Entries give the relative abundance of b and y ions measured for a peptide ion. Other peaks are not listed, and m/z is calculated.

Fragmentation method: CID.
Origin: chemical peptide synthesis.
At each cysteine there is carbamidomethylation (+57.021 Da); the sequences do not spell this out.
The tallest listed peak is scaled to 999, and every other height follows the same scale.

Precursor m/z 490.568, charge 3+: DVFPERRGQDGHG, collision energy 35
1) 193.077 (1) y4(2+)
2) 213.098 (39) y2
3) 215.103 (135) b2
4) 257.106 (9) y5(2+)
5) 270.120 (182) y3
6) 285.617 (7) y6(2+)
7) 362.171 (81) b3
8) 363.668 (37) y7(2+)
9) 385.147 (66) y4
10) 441.718 (708) y8(2+)
11) 450.738 (319) b7(2+)
12) 459.224 (146) b4
13) 479.249 (195) b8(2+)
14) 506.239 (28) y9(2+)
15) 513.205 (15) y5
16) 543.278 (183) b9(2+)
17) 554.766 (322) y10(2+)
18) 570.227 (58) y6
19) 588.266 (82) b5
20) 600.791 (553) b10(2+)
21) 628.300 (999) y11(2+)
22) 629.302 (763) b11(2+)
23) 677.834 (22) y12(2+)
24) 697.832 (52) b12(2+)
25) 726.328 (11) y7
26) 744.367 (9) b6
27) 882.429 (7) y8
28) 900.469 (1) b7
29) 957.490 (1) b8
30) 1011.471 (1) y9
31) 1200.576 (1) b10

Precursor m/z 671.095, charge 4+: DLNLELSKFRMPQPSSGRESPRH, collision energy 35
1) 205.119 (1) y3(2+)
2) 209.107 (2) y5(3+)
3) 229.118 (44) b2
4) 248.635 (2) y4(2+)
5) 261.140 (1) y6(3+)
6) 280.147 (2) y7(3+)
7) 309.158 (2) y8(3+)
8) 312.178 (3) y2
9) 313.156 (4) y5(2+)
10) 338.169 (1) y9(3+)
11) 343.161 (95) b3
12) 370.520 (2) y10(3+)
13) 391.207 (4) y6(2+)
14) 406.228 (1) b10(3+)
15) 409.231 (9) y3
16) 413.206 (4) y11(3+)
17) 419.718 (1) y7(2+)
18) 445.557 (8) y12(3+)
19) 456.245 (50) b4
20) 457.253 (16) b8(2+)
21) 463.234 (9) y8(2+)
22) 482.259 (5) b12(3+)
23) 489.237 (4) y13(3+)
24) 496.263 (32) y4
25) 524.945 (14) b13(3+)
26) 541.271 (48) y14(3+)
27) 555.276 (80) y10(2+)
28) 557.296 (47) b14(3+)
29) 585.288 (64) b5
30) 586.307 (99) b15(3+)
31) 608.838 (99) b10(2+)
32) 619.305 (13) y11(2+)
33) 625.305 (19) y5
34) 632.992 (406) y16(3+)
35) 634.324 (37) b17(3+)
36) 674.358 (3) b11(2+)
37) 686.358 (19) b18(3+)
38) 698.372 (56) b6
39) 699.697 (553) y18(3+)
40) 722.884 (17) b12(2+)
41) 733.352 (63) y13(2+)
42) 742.711 (999) y19(3+)
43) 758.383 (17) b20(3+)
44) 780.406 (239) y20(3+)
45) 785.404 (19) b7
46) 786.914 (22) b13(2+)
47) 790.734 (14) b21(3+)
48) 811.402 (12) y14(2+)
49) 818.420 (896) y21(3+)
50) 835.440 (11) b14(2+)
51) 842.768 (127) b22(3+)
52) 856.115 (11) y22(3+)
53) 884.937 (9) y15(2+)
54) 913.499 (9) b8
55) 922.472 (8) b16(2+)
56) 925.460 (2) y8
57) 948.984 (7) y16(2+)
58) 992.500 (3) y17(2+)
59) 1012.492 (1) y9
60) 1060.567 (6) b9
61) 1093.555 (8) b19(2+)
62) 1109.545 (2) y10
63) 1113.563 (3) y19(2+)
64) 1170.105 (2) y20(2+)
65) 1185.597 (3) b21(2+)
66) 1216.668 (1) b10
67) 1237.603 (1) y11
68) 1283.669 (1) y22(2+)
69) 1347.709 (1) b11
70) 1572.820 (1) b13

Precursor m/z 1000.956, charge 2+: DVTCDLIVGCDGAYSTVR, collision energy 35
1) 316.150 (3) b3
2) 375.235 (18) y3
3) 462.267 (107) y4
4) 476.181 (8) b4
5) 543.238 (4) y10(2+)
6) 591.208 (15) b5
7) 625.330 (114) y5
8) 696.367 (26) y6
9) 704.292 (85) b6
10) 753.389 (71) y7
11) 763.369 (3) y14(2+)
12) 817.376 (232) b7
13) 843.385 (31) y15(2+)
14) 868.416 (85) y8
15) 916.444 (365) b8
16) 943.443 (4) y17(2+)
17) 973.466 (60) b9
18) 1028.447 (124) y9
19) 1085.468 (999) y10
20) 1133.497 (37) b10
21) 1184.536 (510) y11
22) 1248.524 (19) b11
23) 1297.620 (119) y12
24) 1305.545 (10) b12
25) 1376.582 (54) b13
26) 1410.705 (27) y13
27) 1525.732 (18) y14
28) 1539.645 (77) b14
29) 1626.677 (22) b15
30) 1685.762 (2) y15
31) 1727.725 (9) b16
32) 1786.810 (1) y16
33) 1826.794 (17) b17
34) 1885.878 (1) y17

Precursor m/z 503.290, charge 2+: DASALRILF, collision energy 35
1) 166.086 (327) y1
2) 187.071 (77) b2
3) 274.103 (57) b3
4) 279.170 (159) y2
5) 307.666 (4) b6(2+)
6) 345.140 (60) b4
7) 364.208 (104) b7(2+)
8) 392.254 (60) y3
9) 410.258 (148) y7(2+)
10) 420.751 (882) b8(2+)
11) 445.777 (15) y8(2+)
12) 458.225 (102) b5
13) 548.355 (196) y4
14) 614.326 (136) b6
15) 661.440 (247) y5
16) 727.410 (396) b7
17) 732.477 (123) y6
18) 819.509 (208) y7
19) 840.494 (999) b8